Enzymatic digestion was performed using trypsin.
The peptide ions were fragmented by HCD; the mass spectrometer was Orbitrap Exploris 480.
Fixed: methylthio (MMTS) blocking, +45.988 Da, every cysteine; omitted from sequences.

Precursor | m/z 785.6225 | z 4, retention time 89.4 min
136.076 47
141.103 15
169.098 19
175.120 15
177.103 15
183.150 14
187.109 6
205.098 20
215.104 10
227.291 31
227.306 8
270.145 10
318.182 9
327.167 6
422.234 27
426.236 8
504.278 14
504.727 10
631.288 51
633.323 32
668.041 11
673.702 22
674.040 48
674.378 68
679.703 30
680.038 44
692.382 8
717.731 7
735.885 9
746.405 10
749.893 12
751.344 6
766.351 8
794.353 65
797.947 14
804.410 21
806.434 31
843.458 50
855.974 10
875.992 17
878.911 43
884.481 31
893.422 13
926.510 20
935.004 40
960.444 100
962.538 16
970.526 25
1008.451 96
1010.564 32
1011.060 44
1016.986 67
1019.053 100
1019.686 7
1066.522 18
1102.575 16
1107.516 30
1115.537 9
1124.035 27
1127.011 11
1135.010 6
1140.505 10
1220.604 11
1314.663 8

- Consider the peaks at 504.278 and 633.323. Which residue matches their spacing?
  Difference 129.045, in line with glutamate (E) (residue mass 129.043).

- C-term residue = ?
  Arginine, i.e. R.

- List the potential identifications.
  RLDMDYVDVLYCHRPDASTPIEETVR
ID confidence: firm
Not ruled out: nothing close

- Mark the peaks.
  175.120: y1 | 504.278: y4 | 633.323: y5 | 746.405: y6 | 843.458: y7 | 422.234: y7²⁺ | 1102.575: y10 | 1314.663: y12 | 735.885: y13²⁺ | 804.410: y14²⁺ | 878.911: y15²⁺ | 960.444: y16²⁺ | 1016.986: y17²⁺ | 1066.522: y18²⁺ | 1124.035: y19²⁺ | 631.288: b5 | 794.353: b6 | 893.422: b7 | 1008.451: b8 | 504.727: b8²⁺ | 1107.516: b9 | 1220.604: b10 | 766.351: b19³⁺ | 1140.505: b19-NH3²⁺ | 187.109: int. VD-CO | 215.104: int. VD | 136.076: imm(Y)

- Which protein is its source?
  Probable voltage-gated potassium channel subunit beta (KAB1, O23016), residues 110 to 135.

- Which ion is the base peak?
  The ion at m/z 960.444 is y16²⁺, corresponding to the last 16 residues (YCHRPDASTPIEETVR), charge 2+.